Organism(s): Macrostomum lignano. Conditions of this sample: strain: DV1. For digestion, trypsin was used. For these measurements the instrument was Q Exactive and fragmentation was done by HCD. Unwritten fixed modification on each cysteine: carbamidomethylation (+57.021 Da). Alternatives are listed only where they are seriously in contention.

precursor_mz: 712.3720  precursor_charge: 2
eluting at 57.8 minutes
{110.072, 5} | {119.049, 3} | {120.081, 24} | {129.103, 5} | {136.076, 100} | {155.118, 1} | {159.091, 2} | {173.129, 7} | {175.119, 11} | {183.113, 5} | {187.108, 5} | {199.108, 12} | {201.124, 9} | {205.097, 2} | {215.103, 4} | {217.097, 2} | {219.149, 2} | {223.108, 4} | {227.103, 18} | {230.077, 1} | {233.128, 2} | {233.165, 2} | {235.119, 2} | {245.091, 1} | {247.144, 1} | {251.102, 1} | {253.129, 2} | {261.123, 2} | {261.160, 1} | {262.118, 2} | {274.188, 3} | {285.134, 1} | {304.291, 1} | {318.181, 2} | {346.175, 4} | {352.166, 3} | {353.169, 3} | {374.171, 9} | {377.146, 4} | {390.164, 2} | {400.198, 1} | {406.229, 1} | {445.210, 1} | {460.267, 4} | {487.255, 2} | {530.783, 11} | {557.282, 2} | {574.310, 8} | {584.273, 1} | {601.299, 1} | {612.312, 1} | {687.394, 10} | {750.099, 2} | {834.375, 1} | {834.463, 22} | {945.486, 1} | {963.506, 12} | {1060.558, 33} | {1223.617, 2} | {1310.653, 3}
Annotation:
120.081  imm F
136.076  imm Y
159.091  imm W
173.129  a2
175.119  y1
183.113  b2-H2O
199.108  int(PE-CO)
201.124  b2
223.108  int(SY-CO)
227.103  int(PE)
233.128  int(YP-CO)
233.165  int(FL-CO)
251.102  int(SY)
261.123  int(YP)
261.160  int(FL)
274.188  y2
346.175  b3-H2O
374.171  int(PEF)
390.164  int(YPE)
400.198  int(NWV)
460.267  y3
487.255  int(PEFL)
530.783  y8++
557.282  y4-NH3
574.310  y4
601.299  int(PEFLN)
612.312  y9++
687.394  y5
834.463  y6
945.486  y7-H2O
963.506  y7
1060.558  y8
1223.617  y9
1310.653  y10
Match: ISYPEFLNWVR, very strong, 99%
Calculated monoisotopic mass: 1422.7296 Da
Matched intensity: 85%
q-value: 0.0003
Residues the ladder does not order: none